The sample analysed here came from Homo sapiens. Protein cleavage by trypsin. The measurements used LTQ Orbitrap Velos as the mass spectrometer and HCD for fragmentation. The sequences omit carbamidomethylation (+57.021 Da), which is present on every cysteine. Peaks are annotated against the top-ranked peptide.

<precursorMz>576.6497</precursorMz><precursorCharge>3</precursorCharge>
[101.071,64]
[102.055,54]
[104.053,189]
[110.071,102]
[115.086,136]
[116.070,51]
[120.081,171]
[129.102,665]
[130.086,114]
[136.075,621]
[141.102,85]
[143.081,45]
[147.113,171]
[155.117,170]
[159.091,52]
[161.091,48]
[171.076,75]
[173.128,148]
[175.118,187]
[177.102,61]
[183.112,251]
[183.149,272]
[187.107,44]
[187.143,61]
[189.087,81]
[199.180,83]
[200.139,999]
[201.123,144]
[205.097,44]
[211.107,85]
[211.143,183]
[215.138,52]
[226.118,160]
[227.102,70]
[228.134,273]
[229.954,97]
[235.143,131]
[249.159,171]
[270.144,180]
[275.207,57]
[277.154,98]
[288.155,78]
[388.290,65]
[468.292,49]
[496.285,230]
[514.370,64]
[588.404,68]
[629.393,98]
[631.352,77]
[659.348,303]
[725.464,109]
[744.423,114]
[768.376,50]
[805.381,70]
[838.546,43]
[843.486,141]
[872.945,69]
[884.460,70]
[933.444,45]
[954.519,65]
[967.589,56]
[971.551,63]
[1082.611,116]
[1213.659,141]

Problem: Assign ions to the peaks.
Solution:
y1+ 147.113
y2+ 275.207
y3+ 388.290
y5+ 588.404
y6+ 725.464
y7+ 838.546
y8+ 967.589
y9+ 1082.611
y10+ 1213.659
b2+ 228.134
y1-H2O+ 129.102
y1-NH3+ 130.086
b2-NH3+ 211.107
a2+ 200.139
internal STV-H2O 270.144
internal STV 288.155
imm. E 102.055
imm. M 104.053
imm. H 110.071

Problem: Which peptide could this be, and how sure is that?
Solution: NLSTVMDEIHTVLKK
How sure: near certain
Runners-up: none found